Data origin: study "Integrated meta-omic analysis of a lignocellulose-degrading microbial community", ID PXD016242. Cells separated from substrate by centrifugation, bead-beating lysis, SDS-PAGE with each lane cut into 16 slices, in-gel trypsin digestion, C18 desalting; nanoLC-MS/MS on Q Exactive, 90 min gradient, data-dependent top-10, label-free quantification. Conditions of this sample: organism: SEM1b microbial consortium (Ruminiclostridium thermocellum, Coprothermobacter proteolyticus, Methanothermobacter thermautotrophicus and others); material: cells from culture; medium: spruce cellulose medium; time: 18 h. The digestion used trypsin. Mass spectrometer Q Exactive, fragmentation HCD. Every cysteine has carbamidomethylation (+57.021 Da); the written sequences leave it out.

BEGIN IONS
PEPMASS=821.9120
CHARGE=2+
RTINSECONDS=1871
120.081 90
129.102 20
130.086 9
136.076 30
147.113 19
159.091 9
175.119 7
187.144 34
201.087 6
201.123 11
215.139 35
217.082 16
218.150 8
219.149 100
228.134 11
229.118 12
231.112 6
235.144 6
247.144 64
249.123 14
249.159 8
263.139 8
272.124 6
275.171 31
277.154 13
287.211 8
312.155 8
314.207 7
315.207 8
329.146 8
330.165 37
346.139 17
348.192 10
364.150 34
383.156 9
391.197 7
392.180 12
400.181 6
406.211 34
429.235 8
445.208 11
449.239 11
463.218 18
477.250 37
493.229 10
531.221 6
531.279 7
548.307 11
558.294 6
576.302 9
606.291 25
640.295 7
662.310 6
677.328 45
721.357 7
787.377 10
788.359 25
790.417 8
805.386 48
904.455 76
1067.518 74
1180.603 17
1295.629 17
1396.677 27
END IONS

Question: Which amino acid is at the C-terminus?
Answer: Lysine, K.

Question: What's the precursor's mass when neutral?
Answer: From (m/z − 1.00728) × 2 we get 1641.809 Da.

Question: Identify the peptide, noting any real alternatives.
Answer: VFTDLYVQAEAMGAK - 99%

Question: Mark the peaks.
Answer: y1 = 147.11 | y2 = 218.15 | y3 = 275.17 | y4 = 406.21 | y5 = 477.25 | y6 = 606.29 | y7 = 677.33 | y8 = 805.39 | y9 = 904.46 | y10 = 1067.52 | y11 = 1180.60 | y12 = 1295.63 | y13 = 1396.68 | b2 = 247.14 | b3 = 348.19 | b4 = 463.22 | b5 = 576.30 | y1-H2O = 129.10 | y1-NH3 = 130.09 | y2-NH3 = 201.12 | y7-H2O^2+ = 330.17 | y8-H2O = 787.38 | y8-NH3 = 788.36 | b4-H2O = 445.21 | b5-H2O = 558.29 | b6-H2O = 721.36 | a2 = 219.15 | a5 = 548.31 | int(AE) = 201.09 | int(TD) = 217.08 | int(VQ) = 228.13 | int(DL) = 229.12 | int(FT-H2O) = 231.11 | int(YV-CO) = 235.14 | int(FT) = 249.12 | int(LY-CO) = 249.16 | int(YV) = 263.14 | int(AEA) = 272.12 | int(LY) = 277.15 | int(QAE) = 329.15 | int(FTD-H2O) = 346.14 | int(FTD) = 364.15 | int(YVQ) = 391.20 | int(DLY) = 392.18 | int(QAEA) = 400.18 | int(TDLY) = 493.23 | imm(F) = 120.08 | imm(Y) = 136.08